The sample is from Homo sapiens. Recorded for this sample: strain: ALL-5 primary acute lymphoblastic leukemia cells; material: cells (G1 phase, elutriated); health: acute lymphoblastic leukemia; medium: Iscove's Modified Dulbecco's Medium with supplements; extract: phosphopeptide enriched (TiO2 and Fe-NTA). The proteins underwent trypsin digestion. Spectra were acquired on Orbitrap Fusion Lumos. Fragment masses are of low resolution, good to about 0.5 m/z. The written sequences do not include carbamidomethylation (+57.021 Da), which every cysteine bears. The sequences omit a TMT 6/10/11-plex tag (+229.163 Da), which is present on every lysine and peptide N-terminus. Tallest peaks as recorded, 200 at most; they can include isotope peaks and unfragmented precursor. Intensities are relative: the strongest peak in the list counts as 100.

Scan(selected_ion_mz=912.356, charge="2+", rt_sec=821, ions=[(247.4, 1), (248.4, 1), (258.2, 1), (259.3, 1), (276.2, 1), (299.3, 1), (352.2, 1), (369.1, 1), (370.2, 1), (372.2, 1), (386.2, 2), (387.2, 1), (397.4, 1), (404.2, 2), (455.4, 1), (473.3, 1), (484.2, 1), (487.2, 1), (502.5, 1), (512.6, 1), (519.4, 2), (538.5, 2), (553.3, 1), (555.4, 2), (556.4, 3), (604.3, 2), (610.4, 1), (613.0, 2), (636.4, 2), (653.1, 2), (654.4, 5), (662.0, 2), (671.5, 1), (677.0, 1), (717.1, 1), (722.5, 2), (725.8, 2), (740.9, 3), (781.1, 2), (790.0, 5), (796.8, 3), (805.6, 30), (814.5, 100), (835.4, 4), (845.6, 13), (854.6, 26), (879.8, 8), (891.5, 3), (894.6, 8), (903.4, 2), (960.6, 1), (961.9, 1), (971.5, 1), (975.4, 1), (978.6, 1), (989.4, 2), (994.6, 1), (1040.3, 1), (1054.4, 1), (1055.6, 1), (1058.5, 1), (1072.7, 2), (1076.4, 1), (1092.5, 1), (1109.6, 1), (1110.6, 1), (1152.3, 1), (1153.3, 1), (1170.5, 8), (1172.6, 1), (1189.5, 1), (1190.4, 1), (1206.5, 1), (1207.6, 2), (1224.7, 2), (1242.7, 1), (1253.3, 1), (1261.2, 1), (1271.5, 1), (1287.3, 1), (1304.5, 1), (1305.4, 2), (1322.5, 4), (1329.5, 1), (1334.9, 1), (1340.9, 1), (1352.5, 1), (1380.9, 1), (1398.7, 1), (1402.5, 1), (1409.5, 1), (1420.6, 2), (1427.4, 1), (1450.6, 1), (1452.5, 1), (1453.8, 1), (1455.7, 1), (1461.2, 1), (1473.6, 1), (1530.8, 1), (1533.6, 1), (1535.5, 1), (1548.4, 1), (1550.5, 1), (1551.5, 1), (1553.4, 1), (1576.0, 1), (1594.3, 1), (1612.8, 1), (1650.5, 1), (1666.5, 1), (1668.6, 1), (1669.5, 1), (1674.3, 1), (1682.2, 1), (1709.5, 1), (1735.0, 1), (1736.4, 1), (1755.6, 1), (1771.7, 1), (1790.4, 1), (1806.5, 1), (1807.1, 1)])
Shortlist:
* S[+79.9663]RTPS[+79.9663]ASNDDQQE [50%]
* SRT[+79.9663]PS[+79.9663]ASNDDQQE [45%]
Source protein: Small glutamine-rich tetratricopeptide repeat-containing protein alpha (SGTA, O43765)
Location: 301-313
Taxon: Homo sapiens
Precursor neutral mass: 1822.697 Da
Fragment ions for the first candidate:
- y7, 835.4
- y10, 1170.5
- b3, 654.4
- b9, 1305.4
- b10, 1420.6
- y3-H2O, 386.2
- y9-H3PO4, 975.4
- b2-H3PO4, 455.4
- b3-H3PO4, 556.4
- b6-H3PO4, 891.5
- b9-H3PO4, 1207.6
- b9-H3PO4++, 604.3
- b10-H3PO4, 1322.5
- b10-H3PO4++, 662.0
- b12-H3PO4++, 790.0